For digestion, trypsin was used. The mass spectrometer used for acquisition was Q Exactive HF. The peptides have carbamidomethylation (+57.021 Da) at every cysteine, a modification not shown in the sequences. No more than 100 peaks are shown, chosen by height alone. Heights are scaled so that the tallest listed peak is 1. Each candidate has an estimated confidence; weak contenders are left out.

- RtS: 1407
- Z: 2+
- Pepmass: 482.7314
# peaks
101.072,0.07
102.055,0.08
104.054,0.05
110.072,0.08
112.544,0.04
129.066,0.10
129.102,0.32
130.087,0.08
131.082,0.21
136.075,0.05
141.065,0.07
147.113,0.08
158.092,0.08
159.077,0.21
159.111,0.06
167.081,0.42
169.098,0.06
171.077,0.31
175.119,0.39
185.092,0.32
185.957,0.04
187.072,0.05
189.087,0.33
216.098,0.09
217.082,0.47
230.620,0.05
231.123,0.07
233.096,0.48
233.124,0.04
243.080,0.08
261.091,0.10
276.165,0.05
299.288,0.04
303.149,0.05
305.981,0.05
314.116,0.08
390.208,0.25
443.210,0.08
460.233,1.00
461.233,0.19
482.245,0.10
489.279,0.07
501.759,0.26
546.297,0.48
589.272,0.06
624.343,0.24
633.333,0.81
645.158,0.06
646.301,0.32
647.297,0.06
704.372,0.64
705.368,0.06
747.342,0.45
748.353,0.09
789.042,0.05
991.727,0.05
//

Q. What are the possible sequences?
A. EMASGVNTR
How sure: 99%

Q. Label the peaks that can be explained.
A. y6 (633.333) | y7 (704.372) | a2 (233.096) | y5 (546.297) | y1 (175.119) | y3 (390.208) | b2 (261.091) | int(ASG) (216.098) | b3-H2O (314.116) | b2-H2O (243.080) | a1 (102.055) | y1-NH3 (158.092) | y4 (489.279) | immonium M (104.054) | y2 (276.165)

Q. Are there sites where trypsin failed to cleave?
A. No.

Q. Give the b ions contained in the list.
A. b2.